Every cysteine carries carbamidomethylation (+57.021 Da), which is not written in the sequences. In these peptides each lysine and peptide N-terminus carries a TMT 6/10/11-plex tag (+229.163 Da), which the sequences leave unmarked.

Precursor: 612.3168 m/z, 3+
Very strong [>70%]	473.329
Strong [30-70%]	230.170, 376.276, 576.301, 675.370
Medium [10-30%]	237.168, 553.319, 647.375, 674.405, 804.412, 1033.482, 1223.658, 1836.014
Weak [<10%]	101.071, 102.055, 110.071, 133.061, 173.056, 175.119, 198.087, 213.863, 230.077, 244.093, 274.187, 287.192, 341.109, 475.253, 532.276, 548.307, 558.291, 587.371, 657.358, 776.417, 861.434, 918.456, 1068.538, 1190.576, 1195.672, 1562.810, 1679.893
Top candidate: GMGTVEGGDQSNPK (prob. 0.99)
PTMs: only the fixed ones | Calculated monoisotopic mass: 1833.9297 Da | Precursor error: -0.6 ppm | Backbone bonds with an ion: 12 of 13 | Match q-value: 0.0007 | Measured neutral mass: 1833.929 Da
Ions assigned:
  376.276 y1
  473.329 y2
  237.168 y2^2
  587.371 y3
  674.405 y4
  287.192 b1
  475.253 b3
  576.301 b4
  675.370 b5
  804.412 b6
  861.434 b7
  918.456 b8
  1033.482 b9
  558.291 b4-18
  657.358 b5-18
  548.307 a4
  647.375 a5
  776.417 a6
  173.056 int. GD
  230.077 int. GGD
  244.093 int. DQ
  101.071 Imm-Q
  102.055 Imm-E
  230.170 whole tag

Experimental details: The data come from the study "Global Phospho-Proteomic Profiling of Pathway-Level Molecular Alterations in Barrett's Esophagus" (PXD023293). The material is from Homo sapiens. Sample details: material: esophageal biopsy; multiplexed: Barrett's esophagus, paired adjacent normal and non-Barrett's control biopsies. Enzyme used for proteolysis: trypsin. The data come from Q Exactive HF-X. Charge deconvolution was applied to those fragments whose charge was readable.